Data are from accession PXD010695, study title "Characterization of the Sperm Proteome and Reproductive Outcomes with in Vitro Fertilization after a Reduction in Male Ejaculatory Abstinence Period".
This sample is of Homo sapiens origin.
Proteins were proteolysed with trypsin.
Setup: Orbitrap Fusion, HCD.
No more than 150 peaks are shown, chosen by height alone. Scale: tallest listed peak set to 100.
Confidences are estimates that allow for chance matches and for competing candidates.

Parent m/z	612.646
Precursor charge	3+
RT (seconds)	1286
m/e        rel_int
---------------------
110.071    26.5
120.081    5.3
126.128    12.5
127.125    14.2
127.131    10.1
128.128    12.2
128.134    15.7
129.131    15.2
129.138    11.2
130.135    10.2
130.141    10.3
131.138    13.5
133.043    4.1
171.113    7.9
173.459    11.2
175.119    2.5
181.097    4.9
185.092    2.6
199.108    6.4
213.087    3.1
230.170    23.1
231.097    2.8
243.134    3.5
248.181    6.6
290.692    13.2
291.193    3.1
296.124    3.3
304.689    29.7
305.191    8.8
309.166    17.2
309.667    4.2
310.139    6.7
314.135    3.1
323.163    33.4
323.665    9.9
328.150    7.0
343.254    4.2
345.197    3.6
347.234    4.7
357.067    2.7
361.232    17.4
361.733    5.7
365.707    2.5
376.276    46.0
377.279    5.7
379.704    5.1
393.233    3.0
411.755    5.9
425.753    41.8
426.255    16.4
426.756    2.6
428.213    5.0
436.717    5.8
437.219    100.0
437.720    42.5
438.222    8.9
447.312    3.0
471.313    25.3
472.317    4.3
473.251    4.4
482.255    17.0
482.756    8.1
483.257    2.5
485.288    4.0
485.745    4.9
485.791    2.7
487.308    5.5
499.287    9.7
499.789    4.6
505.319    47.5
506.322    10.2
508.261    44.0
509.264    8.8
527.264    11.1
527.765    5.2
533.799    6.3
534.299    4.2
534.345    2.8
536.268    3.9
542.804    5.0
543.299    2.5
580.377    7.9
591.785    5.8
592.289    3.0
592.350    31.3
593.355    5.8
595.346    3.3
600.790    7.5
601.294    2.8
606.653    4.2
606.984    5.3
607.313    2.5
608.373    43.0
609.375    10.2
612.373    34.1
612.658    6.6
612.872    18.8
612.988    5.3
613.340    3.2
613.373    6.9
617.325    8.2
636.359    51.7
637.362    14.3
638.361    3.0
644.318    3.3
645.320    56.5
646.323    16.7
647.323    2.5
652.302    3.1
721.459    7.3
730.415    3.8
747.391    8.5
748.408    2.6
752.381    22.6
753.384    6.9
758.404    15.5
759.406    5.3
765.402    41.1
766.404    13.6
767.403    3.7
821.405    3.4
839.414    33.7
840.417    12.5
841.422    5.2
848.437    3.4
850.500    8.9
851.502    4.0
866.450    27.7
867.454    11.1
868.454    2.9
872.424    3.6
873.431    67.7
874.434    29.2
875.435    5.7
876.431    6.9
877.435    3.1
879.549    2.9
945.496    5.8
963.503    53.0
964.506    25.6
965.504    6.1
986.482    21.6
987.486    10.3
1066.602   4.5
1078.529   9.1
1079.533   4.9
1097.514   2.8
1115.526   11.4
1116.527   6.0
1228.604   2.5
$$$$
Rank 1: [+229.1629]-YDHLDPTEMEK[+229.1629]
Conf.: near certain, 99%
Formula: C75[13C]8H128N16[15N]2O26S; Calculated mass: 1834.9177 Da; Matched intensity: 63%; Bond coverage: 10 of 10; Source protein: Heat shock 70 kDa protein 4L (HSPA4L, O95757); Organism: Homo sapiens
Explained peaks:
m/z 110.071: immonium H
m/z 126.128: reporter ion
m/z 127.125: reporter ion
m/z 127.131: reporter ion
m/z 128.128: reporter ion
m/z 128.134: reporter ion
m/z 129.131: reporter ion
m/z 129.138: reporter ion
m/z 130.135: reporter ion
m/z 130.141: reporter ion
m/z 131.138: reporter ion
m/z 171.113: internal PT-28
m/z 181.097: internal PT-18
m/z 185.092: internal DP-28
m/z 199.108: internal PT
m/z 213.087: internal DP
m/z 230.170: tag ion
m/z 231.097: internal TE
m/z 296.124: internal DPT-18
m/z 310.139: internal PTE-18
m/z 314.135: internal DPT
m/z 323.163: b3^2+
m/z 323.665: b3^2+ 13C
m/z 328.150: internal PTE
m/z 376.276: y1
m/z 377.279: y1 13C
m/z 379.704: b4^2+
m/z 393.233: b1
m/z 428.213: b5-18^2+
m/z 437.219: b5^2+
m/z 437.720: b5^2+ 13C
m/z 438.222: b5^2+ 13C2
m/z 473.251: y6-18^2+
m/z 482.255: y6^2+
m/z 482.756: y6^2+ 13C
m/z 483.257: y6^2+ 13C2
m/z 485.745: b6^2+
m/z 487.308: y2-18
m/z 505.319: y2
m/z 506.322: y2 13C
m/z 508.261: b2
m/z 509.264: b2 13C
m/z 527.264: b7-18^2+
m/z 527.765: b7-18^2+ 13C
m/z 536.268: b7^2+
m/z 591.785: b8-18^2+
m/z 592.289: b8-18^2+ 13C
m/z 600.790: b8^2+
m/z 601.294: b8^2+ 13C
m/z 617.325: a3
m/z 636.359: y3
m/z 637.362: y3 13C
m/z 638.361: y3 13C2
m/z 645.320: b3
m/z 646.323: b3 13C
m/z 647.323: b3 13C2
m/z 747.391: y4-18
m/z 758.404: b4
m/z 759.406: b4 13C
m/z 765.402: y4
m/z 766.404: y4 13C
m/z 767.403: y4 13C2
m/z 848.437: y5-18
m/z 866.450: y5
m/z 867.454: y5 13C
m/z 868.454: y5 13C2
m/z 873.431: b5
m/z 874.434: b5 13C
m/z 875.435: b5 13C2
m/z 945.496: y6-18
m/z 963.503: y6
m/z 964.506: y6 13C
m/z 965.504: y6 13C2
m/z 1078.529: y7
m/z 1079.533: y7 13C